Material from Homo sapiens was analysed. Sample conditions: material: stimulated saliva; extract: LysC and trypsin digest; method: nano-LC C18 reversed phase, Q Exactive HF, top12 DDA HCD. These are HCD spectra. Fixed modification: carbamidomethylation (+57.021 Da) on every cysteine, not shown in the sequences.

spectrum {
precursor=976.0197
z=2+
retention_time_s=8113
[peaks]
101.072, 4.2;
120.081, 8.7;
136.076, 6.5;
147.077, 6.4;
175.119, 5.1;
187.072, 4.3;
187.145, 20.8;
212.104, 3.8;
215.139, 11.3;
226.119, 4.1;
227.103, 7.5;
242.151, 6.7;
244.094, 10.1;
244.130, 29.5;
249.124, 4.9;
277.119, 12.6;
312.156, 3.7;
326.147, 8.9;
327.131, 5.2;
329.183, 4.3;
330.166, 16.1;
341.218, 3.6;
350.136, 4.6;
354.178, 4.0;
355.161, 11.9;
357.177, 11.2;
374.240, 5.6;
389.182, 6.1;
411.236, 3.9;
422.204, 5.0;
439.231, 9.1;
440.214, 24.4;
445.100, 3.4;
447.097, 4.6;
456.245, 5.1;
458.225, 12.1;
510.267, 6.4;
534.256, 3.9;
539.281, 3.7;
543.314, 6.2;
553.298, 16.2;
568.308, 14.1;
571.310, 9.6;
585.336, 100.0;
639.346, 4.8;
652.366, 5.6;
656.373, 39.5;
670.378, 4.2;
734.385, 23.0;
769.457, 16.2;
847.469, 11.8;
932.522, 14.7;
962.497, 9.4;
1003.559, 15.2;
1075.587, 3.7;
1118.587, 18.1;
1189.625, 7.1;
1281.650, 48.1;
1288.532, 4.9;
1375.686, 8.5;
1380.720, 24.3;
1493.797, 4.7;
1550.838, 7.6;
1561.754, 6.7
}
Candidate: TLDAGLVYDAYLAPNNLK (prob. 99%)
Mods: none | Molecular formula: C89H139N21O28 | Intensity explained: 68% | Species: Homo sapiens | Measured neutral mass: 1950.025 Da | Order not shown by the fragments: T1-L2, A4-G5, P14-N15, N16-K18
Peak labels: {"y5": 585.336, "y11": 1281.650, "y6": 656.373, "b5-18": 440.214, "y12": 1380.720, "a2": 187.145, "y10": 1118.587, "y7": 769.457, "b6-18": 553.298, "b3": 330.166, "y9": 1003.559, "y8": 932.522, "y5-17": 568.308, "b5": 458.225, "b2": 215.139, "int(LDAG)": 357.177, "int(DAG)": 244.094, "b6": 571.310, "int(PNNL)": 439.231, "int(PNN)": 326.147, "int(AGL)": 242.151, "Imm-Y": 136.076, "a6": 543.314, "y3": 374.240, "b7-18": 652.366, "y6-17": 639.346, "y13": 1493.797, "int(YDA)": 350.136, "int(DA)": 187.072, "b7": 670.378, "int(PN)": 212.104, "b3-18": 312.156, "int(AGLV)": 341.218}